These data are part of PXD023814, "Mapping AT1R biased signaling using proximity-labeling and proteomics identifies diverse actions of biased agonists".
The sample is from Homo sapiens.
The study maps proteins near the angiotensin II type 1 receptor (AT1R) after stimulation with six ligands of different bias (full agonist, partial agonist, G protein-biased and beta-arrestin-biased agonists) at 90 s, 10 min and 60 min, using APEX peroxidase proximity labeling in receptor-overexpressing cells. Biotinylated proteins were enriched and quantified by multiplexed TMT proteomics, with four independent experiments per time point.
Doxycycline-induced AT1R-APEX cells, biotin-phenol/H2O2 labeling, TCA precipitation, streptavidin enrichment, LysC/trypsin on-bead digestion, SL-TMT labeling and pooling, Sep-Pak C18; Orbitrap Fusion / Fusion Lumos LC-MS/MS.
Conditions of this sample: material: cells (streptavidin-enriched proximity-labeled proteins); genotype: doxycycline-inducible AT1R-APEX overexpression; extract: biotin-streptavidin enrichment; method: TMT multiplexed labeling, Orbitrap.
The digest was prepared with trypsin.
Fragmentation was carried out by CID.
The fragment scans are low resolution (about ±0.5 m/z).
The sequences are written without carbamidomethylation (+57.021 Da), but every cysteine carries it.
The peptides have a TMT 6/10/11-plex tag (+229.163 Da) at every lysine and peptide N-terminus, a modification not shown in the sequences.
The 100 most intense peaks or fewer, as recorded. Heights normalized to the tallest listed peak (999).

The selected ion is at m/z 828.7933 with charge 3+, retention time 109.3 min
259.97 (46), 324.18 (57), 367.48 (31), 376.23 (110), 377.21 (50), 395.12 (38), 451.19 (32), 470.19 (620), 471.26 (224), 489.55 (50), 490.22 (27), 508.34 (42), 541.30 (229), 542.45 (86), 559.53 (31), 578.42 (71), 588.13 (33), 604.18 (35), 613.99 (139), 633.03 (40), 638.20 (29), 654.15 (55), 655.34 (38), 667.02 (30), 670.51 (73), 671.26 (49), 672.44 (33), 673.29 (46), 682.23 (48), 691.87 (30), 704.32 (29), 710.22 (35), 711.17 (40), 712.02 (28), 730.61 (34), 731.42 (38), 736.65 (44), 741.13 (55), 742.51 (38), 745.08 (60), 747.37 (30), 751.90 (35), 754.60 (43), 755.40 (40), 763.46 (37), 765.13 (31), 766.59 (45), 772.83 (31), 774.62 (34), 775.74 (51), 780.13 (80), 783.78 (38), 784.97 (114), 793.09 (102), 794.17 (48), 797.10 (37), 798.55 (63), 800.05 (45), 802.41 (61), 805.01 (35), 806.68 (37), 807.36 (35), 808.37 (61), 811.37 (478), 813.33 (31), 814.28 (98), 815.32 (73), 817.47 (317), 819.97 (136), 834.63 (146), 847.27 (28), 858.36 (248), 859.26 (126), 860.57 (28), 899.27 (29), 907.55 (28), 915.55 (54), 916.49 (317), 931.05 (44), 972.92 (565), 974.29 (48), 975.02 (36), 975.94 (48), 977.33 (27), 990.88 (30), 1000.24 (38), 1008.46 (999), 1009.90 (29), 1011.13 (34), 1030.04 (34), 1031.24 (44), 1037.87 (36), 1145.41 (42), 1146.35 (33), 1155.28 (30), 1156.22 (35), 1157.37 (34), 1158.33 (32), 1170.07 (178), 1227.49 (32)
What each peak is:
1008.46,b16++
470.19,y4+
972.92,b15++
916.49,y8+
817.47,y7+
858.36,b5+
541.30,y5+
471.26,y4+ isotope
1170.07,b19++
834.63,b13++
613.99,b9++
859.26,b5+ isotope
784.97,b12++
542.45,y5+ isotope
What it could be:
  ICELLPEAAINDVYLAPLLQ (99%)
Modified residues: only the fixed ones
Monoisotopic mass: 2483.3548 Da
Matched intensity: 51%
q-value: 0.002
Specificity: one end was not made by the enzyme
Residues the ladder does not order: I1-L5, P6-A9, I10-D12, Y14-L15, P17-L19